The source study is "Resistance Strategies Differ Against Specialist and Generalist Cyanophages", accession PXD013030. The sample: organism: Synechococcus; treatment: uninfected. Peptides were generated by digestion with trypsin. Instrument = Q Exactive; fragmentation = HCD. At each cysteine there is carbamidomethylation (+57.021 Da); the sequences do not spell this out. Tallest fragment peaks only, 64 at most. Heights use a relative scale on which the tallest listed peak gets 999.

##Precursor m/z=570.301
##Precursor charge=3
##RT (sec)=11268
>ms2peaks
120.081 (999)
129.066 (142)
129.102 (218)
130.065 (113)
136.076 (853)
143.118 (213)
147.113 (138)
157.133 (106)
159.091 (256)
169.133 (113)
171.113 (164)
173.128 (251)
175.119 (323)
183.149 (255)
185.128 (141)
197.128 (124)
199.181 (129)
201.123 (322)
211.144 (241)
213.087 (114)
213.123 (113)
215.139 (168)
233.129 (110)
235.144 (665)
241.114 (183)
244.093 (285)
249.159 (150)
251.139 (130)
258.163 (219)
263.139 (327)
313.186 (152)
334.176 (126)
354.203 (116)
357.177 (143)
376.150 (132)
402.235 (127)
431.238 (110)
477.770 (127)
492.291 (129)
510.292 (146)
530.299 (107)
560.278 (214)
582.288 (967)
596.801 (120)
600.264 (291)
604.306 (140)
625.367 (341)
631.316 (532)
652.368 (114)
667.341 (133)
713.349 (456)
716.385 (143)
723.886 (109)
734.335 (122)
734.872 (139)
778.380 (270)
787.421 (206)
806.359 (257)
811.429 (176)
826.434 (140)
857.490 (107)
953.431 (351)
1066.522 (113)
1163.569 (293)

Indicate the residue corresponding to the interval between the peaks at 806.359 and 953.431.
The difference is 147.072, which corresponds to phenylalanine (F), residue mass 147.068.

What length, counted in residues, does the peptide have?
The peptide is 15 residues long.

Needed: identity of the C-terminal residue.
Arginine, R.

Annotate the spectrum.
120.081 imm. F; 136.076 imm. Y; 175.119 y1; 235.144 a2; 263.139 b2; 334.176 YLG internal; 582.288 y10 2+; 604.306 y5; 625.367 b6-H2O; 667.341 y12 2+; 723.886 y13 2+; 806.359 y7; 953.431 y8; 1066.522 y9; 1163.569 y10

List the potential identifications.
VYLGLPLFSDDDAKR
Probability: 99%

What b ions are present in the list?
b2.